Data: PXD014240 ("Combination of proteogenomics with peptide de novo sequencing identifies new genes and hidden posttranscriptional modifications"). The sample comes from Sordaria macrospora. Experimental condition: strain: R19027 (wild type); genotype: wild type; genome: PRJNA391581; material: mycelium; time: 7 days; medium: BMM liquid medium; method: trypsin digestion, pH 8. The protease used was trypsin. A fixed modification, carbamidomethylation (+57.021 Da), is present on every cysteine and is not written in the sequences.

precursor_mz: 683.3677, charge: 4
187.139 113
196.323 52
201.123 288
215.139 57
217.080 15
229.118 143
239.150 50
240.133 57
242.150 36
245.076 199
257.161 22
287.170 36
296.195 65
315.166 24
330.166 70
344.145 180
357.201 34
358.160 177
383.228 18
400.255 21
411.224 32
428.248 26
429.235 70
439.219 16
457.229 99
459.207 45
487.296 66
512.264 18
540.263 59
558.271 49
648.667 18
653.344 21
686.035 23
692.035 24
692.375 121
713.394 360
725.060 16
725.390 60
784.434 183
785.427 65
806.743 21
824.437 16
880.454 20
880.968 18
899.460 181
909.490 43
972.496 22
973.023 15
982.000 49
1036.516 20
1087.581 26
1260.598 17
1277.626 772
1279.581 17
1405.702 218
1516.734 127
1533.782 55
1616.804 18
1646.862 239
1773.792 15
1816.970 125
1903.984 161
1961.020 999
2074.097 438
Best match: VTLDEVLGSGLLQKPSGHDAPEALQR (99%)
PTMs: none | Molecular formula: C118H196N34O40 | Mass error: +2.5 ppm | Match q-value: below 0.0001 | From protein: DNA-directed DNA polymerase (SMACR_02613, A0A8S9A5M1) | Residues: 2-27 | Species: Sordaria macrospora | Observed mass: 2729.442 Da | Residues the ladder does not order: V1-T2, L3-D4, G10-L11, P15-G17, P21-E22, A23-R26
Annotation: 201.123 b2 | 215.139 int(TL) | 217.080 int(DE-CO) | 229.118 int(LD) | 242.150 int(LQ) | 245.076 int(DE) | 257.161 int(QK) | 296.195 b3-H2O | 315.166 int(LGSG) | 330.166 int(TLD) | 344.145 int(DEV) | 357.201 y6++ | 358.160 int(LDE) | 411.224 b4-H2O | 429.235 b4 | 457.229 int(LDEV) | 459.207 int(TLDE) | 487.296 y4 | 540.263 b5-H2O | 558.271 b5 | 692.035 y20+++ | 713.394 y6 | 725.060 y21+++ | 784.434 y7 | 899.460 y8 | 972.496 y19-NH3++ | 1036.516 y9 | 1260.598 y12-NH3 | 1277.626 y12 | 1405.702 y13 | 1516.734 y14-NH3 | 1533.782 y14 | 1646.862 y15 | 1816.970 y17 | 1903.984 y18 | 1961.020 y19 | 2074.097 y20